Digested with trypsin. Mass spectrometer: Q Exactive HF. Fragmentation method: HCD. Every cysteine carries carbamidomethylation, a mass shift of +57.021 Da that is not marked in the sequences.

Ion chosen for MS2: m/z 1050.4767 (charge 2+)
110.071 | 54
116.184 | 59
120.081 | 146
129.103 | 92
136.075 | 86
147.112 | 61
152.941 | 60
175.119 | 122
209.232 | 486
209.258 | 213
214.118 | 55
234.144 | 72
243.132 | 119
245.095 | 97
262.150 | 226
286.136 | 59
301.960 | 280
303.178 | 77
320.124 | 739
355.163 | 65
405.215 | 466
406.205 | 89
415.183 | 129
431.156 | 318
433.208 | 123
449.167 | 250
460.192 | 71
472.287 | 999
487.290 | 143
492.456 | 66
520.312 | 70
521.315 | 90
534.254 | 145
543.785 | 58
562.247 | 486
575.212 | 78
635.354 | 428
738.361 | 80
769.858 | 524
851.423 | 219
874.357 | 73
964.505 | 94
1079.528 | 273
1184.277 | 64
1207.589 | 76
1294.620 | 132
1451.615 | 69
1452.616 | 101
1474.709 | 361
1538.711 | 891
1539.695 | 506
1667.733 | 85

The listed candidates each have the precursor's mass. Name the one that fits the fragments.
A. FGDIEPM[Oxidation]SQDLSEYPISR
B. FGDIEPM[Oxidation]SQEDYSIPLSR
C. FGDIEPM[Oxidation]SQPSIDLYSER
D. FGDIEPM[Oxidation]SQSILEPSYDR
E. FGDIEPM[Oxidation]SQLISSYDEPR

Option A, FGDIEPM[Oxidation]SQDLSEYPISR.

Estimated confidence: fairly confident, 90%
Ions assigned:
Imm-F	120.081
Imm-Y	136.075
y1	175.119
int(IE)	243.132
int(PM[Oxidation])	245.095
y2	262.150
b3	320.124
int(GDIE)	415.183
b4	433.208
y4	472.287
a5	534.254
b5	562.247
int(PM[Oxidation]SQD)	575.212
y5	635.354
y13++	769.858
y7	851.423
y8	964.505
y9	1079.528
y10	1207.589
y11	1294.620
y13-CH4SO	1474.709
y13	1538.711
y14	1667.733